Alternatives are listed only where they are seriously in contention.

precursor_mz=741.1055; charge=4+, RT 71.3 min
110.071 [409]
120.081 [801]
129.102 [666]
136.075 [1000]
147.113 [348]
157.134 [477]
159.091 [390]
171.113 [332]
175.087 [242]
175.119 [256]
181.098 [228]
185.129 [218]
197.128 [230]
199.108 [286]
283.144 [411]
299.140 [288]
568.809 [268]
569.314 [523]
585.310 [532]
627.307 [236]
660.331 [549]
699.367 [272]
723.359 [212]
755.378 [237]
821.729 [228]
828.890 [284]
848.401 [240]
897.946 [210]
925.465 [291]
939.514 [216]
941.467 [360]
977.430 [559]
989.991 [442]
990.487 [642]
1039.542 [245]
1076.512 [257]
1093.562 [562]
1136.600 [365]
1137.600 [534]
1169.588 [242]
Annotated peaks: 136.075 is immonium Y | 120.081 is immonium F | 129.102 is y_1-H2O | 1093.562 is y_10 | 977.430 is b_8 | 110.071 is immonium H | 147.113 is y_1 | 925.465 is y_8 | 1076.512 is b_9 | 848.401 is b_7 | 755.378 is y_6 | 627.307 is y_11 2+
Suggested sequence: NSDRLFDEVQEVIYC[Carbamidomethyl]PAAVHNDLEK - fairly confident
Modifications: carbamidomethylation on C15; Calculated monoisotopic mass: 2960.3974 Da; Mass error: -1.5 ppm; Share of listed intensity explained: 37%; Bond coverage: 8 of 24; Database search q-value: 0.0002; Protein: Secernin-3 (Scrn3, Q3TMH2); Measured neutral mass: 2960.393 Da

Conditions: Species listed for the study: Homo sapiens and Mus musculus. enzyme=trypsin. The technique used to fragment the peptides was HCD.